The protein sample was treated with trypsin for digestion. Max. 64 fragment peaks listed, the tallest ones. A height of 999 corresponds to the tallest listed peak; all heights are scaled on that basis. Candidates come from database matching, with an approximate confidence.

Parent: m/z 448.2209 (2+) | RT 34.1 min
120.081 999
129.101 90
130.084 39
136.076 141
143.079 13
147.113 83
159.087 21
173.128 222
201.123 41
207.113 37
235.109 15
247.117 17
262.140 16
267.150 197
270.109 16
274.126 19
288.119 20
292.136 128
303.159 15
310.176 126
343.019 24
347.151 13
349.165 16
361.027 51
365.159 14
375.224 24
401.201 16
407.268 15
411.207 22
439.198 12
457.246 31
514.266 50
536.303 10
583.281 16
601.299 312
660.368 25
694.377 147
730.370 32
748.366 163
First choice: FFSGFYK (99%)
Calculated mass: 894.4276 Da; Precursor mass error: -0.4 ppm; Share of listed intensity explained: 71%; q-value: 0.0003
Assignments: 120.081 imm(F), 129.101 y1-H2O, 130.084 y1-NH3, 136.076 imm(Y), 147.113 y1, 207.113 internal FS-CO, 235.109 internal FS, 267.150 a2, 310.176 y2, 439.198 b4, 457.246 y3, 514.266 y4, 601.299 y5, 748.366 y6